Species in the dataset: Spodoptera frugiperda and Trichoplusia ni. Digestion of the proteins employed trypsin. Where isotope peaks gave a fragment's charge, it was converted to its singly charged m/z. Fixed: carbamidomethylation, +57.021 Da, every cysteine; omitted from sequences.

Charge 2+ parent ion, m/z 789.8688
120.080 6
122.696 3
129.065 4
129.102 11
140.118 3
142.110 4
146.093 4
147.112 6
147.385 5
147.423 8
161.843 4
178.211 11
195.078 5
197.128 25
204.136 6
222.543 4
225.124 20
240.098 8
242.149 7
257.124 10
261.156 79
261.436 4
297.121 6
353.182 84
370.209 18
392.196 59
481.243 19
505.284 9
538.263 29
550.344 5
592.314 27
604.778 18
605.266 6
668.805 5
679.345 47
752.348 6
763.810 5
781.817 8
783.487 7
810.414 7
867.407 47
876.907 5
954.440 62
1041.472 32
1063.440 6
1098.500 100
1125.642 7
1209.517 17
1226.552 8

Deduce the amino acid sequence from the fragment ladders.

Precursor at m/z 789.8688 and 2+, hence neutral mass 1577.723 Da.

y series, C-terminal residue first, counted from water plus a proton (19.018):
y1 147.112: +128.094 = K
y2 204.136: +57.024 = G
y3 261.156: +57.020 = G
y4 392.196: +131.040 = M
y5 505.284: +113.088 = L/I
y6 592.314: +87.030 = S
y7 679.345: +87.031 = S
y9 867.407: +188.062 = a gap (could be G + M, or S + T, in either order)
y10 954.440: +87.033 = S
y11 1041.472: +87.032 = S
y12 1098.500: +57.028 = G
y13 1226.552: +128.052 = Q
Whole peptide (MH+) minus the last y ion: 352.18 = residues left unassigned

b ions, from the N-terminus, starting at a proton (1.007):
b(n) 225.124: +224.117 = residues left unassigned
b(n) 353.182: +128.058 = Q
b(n) 481.243: +128.061 = Q
b(n) 538.263: +57.020 = G

The steps fix <224.117>QQGSS<188.062>SSLMGGK, where a mass stands for residues that they leave open. Leu and Ile weigh the same, so both are written L.

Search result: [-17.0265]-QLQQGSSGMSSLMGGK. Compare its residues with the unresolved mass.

Gap 224.117 -> [-17.0265]-QL (224.116)
Gap 188.062 -> GM (188.062)
Total: 1577.718 Da calculated, 1577.723 Da from the precursor.

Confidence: 99%
Annotation: 1098.500 is y12; 353.182 is b3; 261.156 is y3; 954.440 is y10; 392.196 is y4; 679.345 is y7; 867.407 is y9; 1041.472 is y11; 538.263 is b5; 592.314 is y6; 197.128 is a2; 225.124 is b2; 481.243 is b4; 604.778 is y13-18^2; 370.209 is int. LQQ; 1209.517 is y13-17; 129.102 is y1-18; 257.124 is int. QQ; 505.284 is y5; 1226.552 is y13; 242.149 is int. LQ; 204.136 is y2; 147.112 is y1; 605.266 is y13-17^2; 668.805 is y14-18^2